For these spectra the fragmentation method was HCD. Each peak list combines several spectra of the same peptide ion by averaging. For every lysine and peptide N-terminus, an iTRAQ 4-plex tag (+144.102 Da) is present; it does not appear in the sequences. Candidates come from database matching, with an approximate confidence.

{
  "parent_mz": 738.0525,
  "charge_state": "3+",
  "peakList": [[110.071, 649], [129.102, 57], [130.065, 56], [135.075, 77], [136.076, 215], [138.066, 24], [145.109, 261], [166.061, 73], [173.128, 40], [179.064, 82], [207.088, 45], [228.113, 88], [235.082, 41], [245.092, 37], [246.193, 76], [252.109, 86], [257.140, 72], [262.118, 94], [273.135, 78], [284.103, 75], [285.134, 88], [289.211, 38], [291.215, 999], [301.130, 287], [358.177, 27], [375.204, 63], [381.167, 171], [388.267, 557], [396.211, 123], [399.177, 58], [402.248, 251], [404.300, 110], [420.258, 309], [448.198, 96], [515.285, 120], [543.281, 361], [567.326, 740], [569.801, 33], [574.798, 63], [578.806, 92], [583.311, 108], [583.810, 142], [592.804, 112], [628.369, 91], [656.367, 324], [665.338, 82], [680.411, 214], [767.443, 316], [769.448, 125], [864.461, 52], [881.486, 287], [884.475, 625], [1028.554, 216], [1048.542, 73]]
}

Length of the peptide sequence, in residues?
It has 15 residues.

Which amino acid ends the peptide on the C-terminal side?
It is lysine (K).

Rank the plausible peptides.
* HNFLLDYHFNSIFEK (99%)

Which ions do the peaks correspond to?
110.071 H immonium
136.076 Y immonium
145.109 cleaved tag
257.140 int HF-CO
262.118 int NF
273.135 int YH-CO
285.134 int HF
291.215 y1
301.130 int YH
375.204 int NFL
396.211 b2
399.177 int HFN
402.248 y2-H2O
420.258 y2
448.198 int YHF
515.285 a3
543.281 b3
567.326 y3
574.798 y8-NH3^2+
583.311 y8^2+
583.810 y8^2+ isotope
592.804 b8^2+
628.369 a4
656.367 b4
680.411 y4
767.443 y5
769.448 b5
864.461 y6-NH3
881.486 y6
884.475 b6
1028.554 y7

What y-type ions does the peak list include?
y1, y2, y3, y4, y5, y6, y7 and y8.